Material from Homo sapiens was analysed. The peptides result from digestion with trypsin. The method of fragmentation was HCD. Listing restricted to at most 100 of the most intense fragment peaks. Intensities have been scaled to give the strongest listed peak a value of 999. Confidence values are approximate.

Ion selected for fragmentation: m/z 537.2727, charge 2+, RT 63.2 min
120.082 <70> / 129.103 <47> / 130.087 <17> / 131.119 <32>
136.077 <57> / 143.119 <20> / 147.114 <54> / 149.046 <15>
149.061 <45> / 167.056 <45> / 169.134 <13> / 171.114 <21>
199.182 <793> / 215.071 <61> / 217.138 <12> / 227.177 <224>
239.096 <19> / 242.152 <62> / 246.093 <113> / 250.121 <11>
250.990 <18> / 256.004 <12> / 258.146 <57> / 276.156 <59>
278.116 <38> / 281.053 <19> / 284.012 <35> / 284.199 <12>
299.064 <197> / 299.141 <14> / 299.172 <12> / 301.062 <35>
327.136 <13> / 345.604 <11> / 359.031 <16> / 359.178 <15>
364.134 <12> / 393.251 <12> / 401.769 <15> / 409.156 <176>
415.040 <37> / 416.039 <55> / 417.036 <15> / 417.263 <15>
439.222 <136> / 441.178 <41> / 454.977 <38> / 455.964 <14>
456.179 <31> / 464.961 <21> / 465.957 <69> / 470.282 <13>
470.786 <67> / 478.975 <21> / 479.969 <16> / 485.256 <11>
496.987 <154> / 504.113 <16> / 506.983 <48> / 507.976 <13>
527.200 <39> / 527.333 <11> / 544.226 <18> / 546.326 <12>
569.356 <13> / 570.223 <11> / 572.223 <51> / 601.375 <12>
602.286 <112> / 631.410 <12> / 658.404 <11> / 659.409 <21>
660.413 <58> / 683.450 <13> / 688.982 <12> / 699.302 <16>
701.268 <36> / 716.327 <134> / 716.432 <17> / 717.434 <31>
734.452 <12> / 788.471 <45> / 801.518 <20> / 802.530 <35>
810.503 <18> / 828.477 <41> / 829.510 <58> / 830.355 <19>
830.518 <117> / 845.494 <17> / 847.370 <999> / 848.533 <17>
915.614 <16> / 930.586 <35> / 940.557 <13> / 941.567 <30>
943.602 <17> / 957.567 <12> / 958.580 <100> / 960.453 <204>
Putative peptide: IIMNYYEK [almost certain, 99%]
Mods: none
Chemical formula: C50H76N10O14S
Mass error: +4.2 ppm
Bond coverage: 7 of 7
Residues whose order the peaks leave open: none
Peak annotations: 147.114 y1; 276.156 y2; 439.222 y3; 602.286 y4; 716.327 y5; 847.370 y6; 960.453 y7; 227.177 b2; 129.103 y1-H2O; 130.087 y1-NH3; 258.146 y2-H2O; 699.302 y5-NH3; 199.182 a2; 246.093 internal-MN; 250.121 internal-NY-CO; 278.116 internal-NY; 299.141 internal-YY-CO; 327.136 internal-YY; 359.178 internal-IMN; 409.156 internal-MNY; 441.178 internal-NYY; 456.179 internal-YYE; 570.223 internal-NYYE; 572.223 internal-MNYY; 136.077 Imm-Y